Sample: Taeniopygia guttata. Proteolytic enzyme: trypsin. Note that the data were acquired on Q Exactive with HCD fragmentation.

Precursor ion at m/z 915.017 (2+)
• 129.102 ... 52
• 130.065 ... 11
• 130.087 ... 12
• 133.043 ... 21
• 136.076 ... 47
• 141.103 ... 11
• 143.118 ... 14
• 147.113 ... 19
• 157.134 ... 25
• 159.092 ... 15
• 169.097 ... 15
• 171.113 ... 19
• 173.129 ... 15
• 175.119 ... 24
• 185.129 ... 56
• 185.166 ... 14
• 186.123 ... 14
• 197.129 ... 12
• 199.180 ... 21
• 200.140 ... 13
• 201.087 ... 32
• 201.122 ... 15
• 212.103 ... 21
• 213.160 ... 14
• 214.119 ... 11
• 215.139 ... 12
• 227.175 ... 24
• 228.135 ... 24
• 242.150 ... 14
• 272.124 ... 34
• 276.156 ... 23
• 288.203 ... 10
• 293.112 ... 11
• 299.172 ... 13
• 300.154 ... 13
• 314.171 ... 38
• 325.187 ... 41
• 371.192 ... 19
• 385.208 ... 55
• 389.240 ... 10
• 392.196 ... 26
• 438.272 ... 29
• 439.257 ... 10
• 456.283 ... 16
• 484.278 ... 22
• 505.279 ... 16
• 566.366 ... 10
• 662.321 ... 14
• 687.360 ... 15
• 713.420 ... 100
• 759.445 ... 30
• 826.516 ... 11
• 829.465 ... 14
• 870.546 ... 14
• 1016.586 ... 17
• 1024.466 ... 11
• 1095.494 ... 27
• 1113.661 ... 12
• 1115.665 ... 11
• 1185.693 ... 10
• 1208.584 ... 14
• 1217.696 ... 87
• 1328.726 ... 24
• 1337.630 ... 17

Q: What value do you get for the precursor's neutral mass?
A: That works out to 1828.019 Da: (m/z − 1.00728) × 2.

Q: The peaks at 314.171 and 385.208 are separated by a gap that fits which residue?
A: With a residue mass of 71.037, alanine (A) matches the gap of 71.037.

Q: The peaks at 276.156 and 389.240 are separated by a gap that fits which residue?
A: The step is 113.084; leucine or isoleucine (L/I) has residue mass 113.084 and matches it.

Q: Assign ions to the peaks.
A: 276.16 y2 +KE | 389.24 y3 +I | 713.42 y6 +PNI | 1217.70 y10 | 185.13 b2 +LA | 314.17 b3 +E | 385.21 b4 +A | 484.28 b5 +V | 1328.73 y11-NH3 | 157.13 a2 | 456.28 a5 | 272.12 internal-AEA | 299.17 internal-AVQ | 300.15 internal-EAV | 325.19 internal-VQP | 371.19 internal-AEAV | 392.20 internal-PFF | 438.27 internal-IPNI | 505.28 internal-PFFI | 566.37 internal-PNIIK

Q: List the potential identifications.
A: LAEAVQPFFIPNIIKE
ID confidence: 99%
Also possible: none found

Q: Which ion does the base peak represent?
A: It is y6 at m/z 713.420: the last 6 residues (PNIIKE), charge 1+.

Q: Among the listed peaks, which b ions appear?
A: b2, b3, b4 and b5.

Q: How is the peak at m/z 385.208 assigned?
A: You are looking at b4 at m/z 385.208, which corresponds to the first 4 residues (LAEA), charge 1+.